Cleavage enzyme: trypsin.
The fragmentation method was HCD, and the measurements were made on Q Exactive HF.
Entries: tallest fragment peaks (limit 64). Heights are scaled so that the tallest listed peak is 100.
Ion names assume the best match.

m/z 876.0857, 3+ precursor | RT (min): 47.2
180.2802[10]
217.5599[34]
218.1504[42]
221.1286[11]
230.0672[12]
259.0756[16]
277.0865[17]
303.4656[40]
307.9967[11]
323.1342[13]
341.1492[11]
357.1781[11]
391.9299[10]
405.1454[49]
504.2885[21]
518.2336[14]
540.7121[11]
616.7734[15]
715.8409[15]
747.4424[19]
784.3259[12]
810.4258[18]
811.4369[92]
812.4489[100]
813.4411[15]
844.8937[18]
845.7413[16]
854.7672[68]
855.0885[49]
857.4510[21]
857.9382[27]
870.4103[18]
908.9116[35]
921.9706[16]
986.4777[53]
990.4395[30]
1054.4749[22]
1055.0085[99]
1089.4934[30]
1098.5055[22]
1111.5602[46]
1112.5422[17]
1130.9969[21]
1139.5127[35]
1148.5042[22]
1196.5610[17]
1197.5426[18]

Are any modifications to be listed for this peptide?
Yes. To report: oxidation on M1.

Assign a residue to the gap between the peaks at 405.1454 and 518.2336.
The distance between the peaks is 113.0882, which fits the residue mass of leucine or isoleucine (L/I), 113.0841.

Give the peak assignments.
218.1504  y2+
810.4258  y7+
1196.5610  y10+
857.4510  y14++
921.9706  y15++
986.4777  y16++
1055.0085  y17++
1111.5602  y18++
277.0865  b2+
405.1454  b3+
518.2336  b4+
784.3259  b6+
616.7734  b9++
715.8409  b11++
908.9116  b14++
990.4395  b15++
1054.4749  b16++
1148.5042  b18++
259.0756  b2-H2O+
1089.4934  b17-NH3++
1139.5127  b18-H2O++
870.4103  precursor-NH3+++
357.1781  int(VEQ)

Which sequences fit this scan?
M[Oxidation]EQLHEEYRVVEQEYQSTIAK, probability 99%

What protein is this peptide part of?
Histone acetyltransferase type B catalytic subunit (Q4QQC4), residues 381 to 401 (other genes whose proteins hold it: 1).

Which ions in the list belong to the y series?
y2, y7, y10, y14, y15, y16, y17 and y18.

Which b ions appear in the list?
b2, b3, b4, b6, b9, b11, b14, b15, b16 and b18.